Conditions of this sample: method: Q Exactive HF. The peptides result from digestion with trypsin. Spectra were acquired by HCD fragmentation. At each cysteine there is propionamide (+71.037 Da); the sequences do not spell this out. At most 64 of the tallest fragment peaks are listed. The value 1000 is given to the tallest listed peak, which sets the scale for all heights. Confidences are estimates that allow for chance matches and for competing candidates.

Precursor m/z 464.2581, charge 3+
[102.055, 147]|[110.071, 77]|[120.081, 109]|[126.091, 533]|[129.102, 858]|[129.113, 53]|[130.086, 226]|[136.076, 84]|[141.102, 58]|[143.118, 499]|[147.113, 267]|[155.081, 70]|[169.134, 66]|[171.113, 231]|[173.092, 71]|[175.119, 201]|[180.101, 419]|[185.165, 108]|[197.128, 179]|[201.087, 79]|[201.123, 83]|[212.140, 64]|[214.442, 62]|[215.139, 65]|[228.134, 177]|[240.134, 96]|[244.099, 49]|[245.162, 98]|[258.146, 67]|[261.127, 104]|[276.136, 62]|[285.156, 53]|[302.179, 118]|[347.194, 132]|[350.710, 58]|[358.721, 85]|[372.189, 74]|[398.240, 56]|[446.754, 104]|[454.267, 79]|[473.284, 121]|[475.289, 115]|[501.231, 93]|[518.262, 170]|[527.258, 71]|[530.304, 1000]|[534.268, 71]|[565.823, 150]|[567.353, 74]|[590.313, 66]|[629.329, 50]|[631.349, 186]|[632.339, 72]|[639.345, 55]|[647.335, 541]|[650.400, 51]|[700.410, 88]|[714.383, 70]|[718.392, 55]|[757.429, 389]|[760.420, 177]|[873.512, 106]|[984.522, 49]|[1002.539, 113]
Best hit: LM(ox)KEILGDKAEK
P(correct): 99%
PTMs: oxidation on M2 | Matched intensity: 41% | Cleavages seen: 10 of 11 | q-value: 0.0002
Peak identities: imm. E 102.06, y1-H2O 129.10, y1-NH3 130.09, y1 147.11, b2-CH4SO 197.13, y2-H2O 258.15, b2 261.13, y3 347.19, b3-NH3 372.19, b4-CH4SO 454.27, y4 475.29, b4-NH3 501.23, b4 518.26, y10²⁺ 565.82, b5-CH4SO 567.35, y5 590.31, y6-H2O 629.33, b5 631.35, y11²⁺ 639.35, y6 647.34, y7 760.42, y8 873.51, y9-H2O 984.52, y9 1002.54